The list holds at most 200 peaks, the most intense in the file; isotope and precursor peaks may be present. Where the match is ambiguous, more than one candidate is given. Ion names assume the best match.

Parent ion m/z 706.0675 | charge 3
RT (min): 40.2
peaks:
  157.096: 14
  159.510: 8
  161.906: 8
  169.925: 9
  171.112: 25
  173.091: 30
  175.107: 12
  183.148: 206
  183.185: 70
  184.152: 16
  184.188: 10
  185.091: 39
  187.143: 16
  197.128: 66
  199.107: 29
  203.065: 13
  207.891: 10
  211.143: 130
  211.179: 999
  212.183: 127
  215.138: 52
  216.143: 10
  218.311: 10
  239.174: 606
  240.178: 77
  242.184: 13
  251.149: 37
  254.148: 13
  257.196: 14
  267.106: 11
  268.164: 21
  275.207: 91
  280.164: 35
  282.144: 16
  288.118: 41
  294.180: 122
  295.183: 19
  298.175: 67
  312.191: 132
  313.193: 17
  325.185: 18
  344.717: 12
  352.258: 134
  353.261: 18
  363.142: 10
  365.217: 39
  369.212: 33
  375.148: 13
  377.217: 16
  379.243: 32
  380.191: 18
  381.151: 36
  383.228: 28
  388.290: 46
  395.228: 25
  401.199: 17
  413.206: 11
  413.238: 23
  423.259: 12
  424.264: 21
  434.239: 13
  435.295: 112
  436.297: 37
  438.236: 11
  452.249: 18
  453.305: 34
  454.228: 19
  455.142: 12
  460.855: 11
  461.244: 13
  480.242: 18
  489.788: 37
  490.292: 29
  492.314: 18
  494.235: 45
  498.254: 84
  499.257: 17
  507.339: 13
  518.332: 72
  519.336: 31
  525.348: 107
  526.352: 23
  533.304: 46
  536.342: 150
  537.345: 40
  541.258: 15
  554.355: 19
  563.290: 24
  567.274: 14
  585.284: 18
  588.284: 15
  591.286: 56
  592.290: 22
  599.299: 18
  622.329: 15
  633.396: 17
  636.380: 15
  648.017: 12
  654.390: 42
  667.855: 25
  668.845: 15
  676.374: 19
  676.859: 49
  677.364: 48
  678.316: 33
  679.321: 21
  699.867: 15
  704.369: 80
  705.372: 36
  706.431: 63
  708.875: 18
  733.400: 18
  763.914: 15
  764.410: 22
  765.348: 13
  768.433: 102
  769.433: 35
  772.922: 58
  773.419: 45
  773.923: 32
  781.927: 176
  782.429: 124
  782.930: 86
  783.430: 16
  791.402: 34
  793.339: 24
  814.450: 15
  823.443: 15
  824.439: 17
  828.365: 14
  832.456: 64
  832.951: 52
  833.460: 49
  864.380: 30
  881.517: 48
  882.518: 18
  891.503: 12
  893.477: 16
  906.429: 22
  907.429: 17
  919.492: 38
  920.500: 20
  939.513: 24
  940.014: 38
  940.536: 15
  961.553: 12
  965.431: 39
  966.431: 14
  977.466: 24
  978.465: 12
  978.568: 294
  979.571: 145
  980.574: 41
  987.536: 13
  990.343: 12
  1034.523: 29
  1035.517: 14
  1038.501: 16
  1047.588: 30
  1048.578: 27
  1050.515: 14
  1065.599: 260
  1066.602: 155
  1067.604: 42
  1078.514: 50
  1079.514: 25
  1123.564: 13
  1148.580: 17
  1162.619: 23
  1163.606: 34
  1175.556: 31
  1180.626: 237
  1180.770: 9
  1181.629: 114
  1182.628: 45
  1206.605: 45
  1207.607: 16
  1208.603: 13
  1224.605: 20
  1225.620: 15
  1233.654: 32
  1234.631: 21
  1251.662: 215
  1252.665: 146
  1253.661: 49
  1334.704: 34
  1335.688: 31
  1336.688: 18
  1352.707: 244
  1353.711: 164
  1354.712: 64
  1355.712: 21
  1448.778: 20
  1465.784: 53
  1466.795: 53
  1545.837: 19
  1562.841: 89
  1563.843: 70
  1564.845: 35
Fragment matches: y2 = 275.207, y3 = 388.290, y4 = 525.348, y5 = 654.390, y6 = 768.433, y7 = 881.517, y8 = 978.568, y8(2+) = 489.788, y9 = 1065.599, y9(2+) = 533.304, y10 = 1180.626, y11 = 1251.662, y12 = 1352.707, y12(2+) = 676.859, y13 = 1465.784, y13(2+) = 733.400, y14 = 1562.841, y14(2+) = 781.927, y15(2+) = 832.456, y17(2+) = 939.513, b2 = 239.174, b3 = 352.258, b4 = 453.305, b5 = 554.355, y2-H2O = 257.196, y4-H2O = 507.339, y5-H2O = 636.380, y9-H2O = 1047.588, y9-NH3 = 1048.578, y10-H2O = 1162.619, y10-NH3 = 1163.606, y11-H2O = 1233.654, y11-NH3 = 1234.631, y12-H2O = 1334.704, y12-NH3 = 1335.688, y12-H2O(2+) = 667.855, y13-NH3 = 1448.778, y14-H2O(2+) = 772.922, y15-H2O(2+) = 823.443, b4-H2O = 435.295, b5-H2O = 536.342, b6-H2O = 633.396, a2 = 211.179, int. SP-CO = 157.096, int. TP-CO = 171.112, int. TA = 173.091, int. PL-CO = 183.148, int. SP = 185.091, int. LT-CO = 187.143, int. LT-H2O = 197.128, int. TP = 199.107, int. DS = 203.065, int. PL = 211.143, int. LT = 215.138, int. LK = 242.184, int. HL = 251.149, int. EH = 267.106, int. SPI-H2O = 280.164, int. TAD = 288.118, int. TPL-H2O = 294.180, int. SPI = 298.175, int. TPL = 312.191, int. PIN = 325.185, int. NEH-H2O = 363.142, int. TADS = 375.148, int. HLK = 379.243, int. EHL = 380.191, int. NEH = 381.151, int. PLTA = 383.228, int. LTAD = 401.199, int. LTTP = 413.238, int. PINE = 454.228, int. INEH = 494.235, int. PLTAD = 498.254, int. PLTADS = 585.284, int. PINEH = 591.286, int. PINEHL = 704.369, int. PL-CO 13C = 184.152, a2 13C = 212.183, int. LT 13C = 216.143, b2 13C = 240.178, int. TPL-H2O 13C = 295.183, int. TPL 13C = 313.193, b3 13C = 353.261, b4-H2O 13C = 436.297, y8(2+) 13C = 490.292, int. PLTAD 13C = 499.257, y4 13C = 526.352, b5-H2O 13C = 537.345, int. PINEH 13C = 592.290, y12(2+) 13C = 677.364, int. PINEHL 13C = 705.372, y6 13C = 769.433, y14-H2O(2+) 13C = 773.419, y14-H2O(2+) 13C2 = 773.923, y14(2+) 13C = 782.429, y14(2+) 13C2 = 782.930, y14(2+) 13C3 = 783.430, y15(2+) 13C = 832.951, y15(2+) 13C2 = 833.460, y7 13C = 882.518, y17(2+) 13C = 940.014, y8 13C = 979.571, y8 13C2 = 980.574, y9 13C = 1066.602, y9 13C2 = 1067.604, y10 13C = 1181.629, y10 13C2 = 1182.628, y11 13C = 1252.665, y11 13C2 = 1253.661, y12-NH3 13C = 1336.688, y12 13C = 1353.711, y12 13C2 = 1354.712, y12 13C3 = 1355.712, y13 13C = 1466.795, y14 13C = 1563.843, y14 13C2 = 1564.845
Putative peptide: (+26.02)-IVLTTPLTADSPINEHLKK
Certainty: highly likely
PTMs: an acetaldehyde adduct on the N-terminus
Monoisotopic mass: 2115.1940 Da
Precursor mass error: -6.3 ppm
Matched intensity: 83%
Bonds covered: 16 of 18
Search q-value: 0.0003
Protein's organism: Flavobacterium johnsoniae
Measured neutral mass: 2115.181 Da
Residues whose order the peaks leave open: I1-V2

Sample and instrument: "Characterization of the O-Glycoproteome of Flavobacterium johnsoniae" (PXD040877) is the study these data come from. Species of origin: Flavobacterium johnsoniae UW101. Experimental condition: strain: UW101; material: soluble fraction; extract: SDS-PAGE gel bands, trypsin digest. Proteolysis: trypsin. Which instrument? Orbitrap Fusion Lumos.